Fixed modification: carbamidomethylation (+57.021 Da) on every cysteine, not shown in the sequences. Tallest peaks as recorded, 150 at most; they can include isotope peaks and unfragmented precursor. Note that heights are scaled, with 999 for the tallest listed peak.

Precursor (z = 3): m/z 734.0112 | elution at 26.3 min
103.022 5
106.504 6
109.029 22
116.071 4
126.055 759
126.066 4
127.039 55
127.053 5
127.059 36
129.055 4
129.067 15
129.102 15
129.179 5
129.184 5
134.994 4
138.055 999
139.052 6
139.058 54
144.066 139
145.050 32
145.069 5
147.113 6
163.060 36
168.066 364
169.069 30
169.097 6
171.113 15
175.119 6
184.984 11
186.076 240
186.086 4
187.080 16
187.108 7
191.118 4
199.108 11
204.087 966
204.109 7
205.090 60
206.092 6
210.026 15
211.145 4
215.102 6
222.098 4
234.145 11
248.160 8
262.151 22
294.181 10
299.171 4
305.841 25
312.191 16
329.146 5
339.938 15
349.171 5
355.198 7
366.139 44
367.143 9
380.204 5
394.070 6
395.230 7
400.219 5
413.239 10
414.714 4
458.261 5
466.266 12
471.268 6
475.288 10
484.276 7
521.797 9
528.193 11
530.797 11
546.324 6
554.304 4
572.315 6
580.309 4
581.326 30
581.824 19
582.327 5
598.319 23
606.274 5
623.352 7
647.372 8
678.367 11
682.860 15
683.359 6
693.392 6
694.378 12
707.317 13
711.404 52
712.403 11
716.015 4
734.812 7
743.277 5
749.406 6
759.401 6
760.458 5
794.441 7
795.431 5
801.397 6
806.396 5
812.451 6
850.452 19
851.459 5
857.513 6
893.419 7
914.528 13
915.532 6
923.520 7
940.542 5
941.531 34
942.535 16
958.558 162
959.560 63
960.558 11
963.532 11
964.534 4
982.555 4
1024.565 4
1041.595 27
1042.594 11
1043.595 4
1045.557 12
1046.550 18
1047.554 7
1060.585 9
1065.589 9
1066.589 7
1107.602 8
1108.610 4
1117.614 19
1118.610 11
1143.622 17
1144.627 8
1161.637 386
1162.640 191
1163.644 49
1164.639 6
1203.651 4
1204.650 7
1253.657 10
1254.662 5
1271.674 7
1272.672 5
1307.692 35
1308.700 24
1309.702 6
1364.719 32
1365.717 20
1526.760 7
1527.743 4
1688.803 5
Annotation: 138.055 HexNAc fragment oxonium, 204.087 HexNAc oxonium, 1161.637 Y1+, 168.066 HexNAc-2H2O oxonium, 186.076 HexNAc-H2O oxonium, 1162.640 Y1+ 13C, 958.558 Y0+, 144.066 HexNAc fragment oxonium, 959.560 Y0+ 13C, 205.090 HexNAc oxonium 13C, 139.058 HexNAc fragment oxonium 13C, 711.404 b7+, 1163.644 Y1+ 13C2, 366.139 HexHexNAc oxonium, 1307.692 Y1+Fuc+, 1364.719 Y2+, 581.326 Y1++, 169.069 HexNAc-2H2O oxonium 13C, 1308.700 Y1+Fuc+ 13C, 598.319 b6+, 1365.717 Y2+ 13C, 581.824 Y1++ 13C, 312.191 b3+, 187.080 HexNAc-H2O oxonium 13C, 129.102 y1-H2O+, 171.113 a2+, 682.860 Y2++, 466.266 b5-H2O+, 694.378 b7-NH3+, 960.558 Y0+ 13C2, 199.108 b2+, 528.193 Hex2HexNAc oxonium, 712.403 b7+ 13C, 413.239 b4+, 367.143 HexHexNAc oxonium 13C, 683.359 Y2++ 13C, 206.092 HexNAc oxonium 13C2, 1309.702 Y1+Fuc+ 13C2, 1164.639 Y1+ 13C3, 582.327 Y1++ 13C2, 145.069 HexNAc fragment oxonium 13C, 400.219 int(LTAN), 211.145 int(PL), 186.086 int(AN), 299.171 int(ANI)
Top hit: TPLTAN[Glycan:HexNAc3Hex3Fuc1]ITK (confidence 90%)
Modified residues: an N-glycan of composition HexNAc3Hex3Fuc1 on N6; Mass error: +3.5 ppm; Backbone bonds with an ion: 5 of 8; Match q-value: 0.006; Measured neutral mass: 2199.012 Da; Residues whose order the peaks leave open: T1-P2, A5-N6, T8-K9

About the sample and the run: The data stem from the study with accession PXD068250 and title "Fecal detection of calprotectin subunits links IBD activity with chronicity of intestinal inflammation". Sampled organism(s): Homo sapiens. The digest was prepared with trypsin. These are HCD spectra acquired on Orbitrap Eclipse.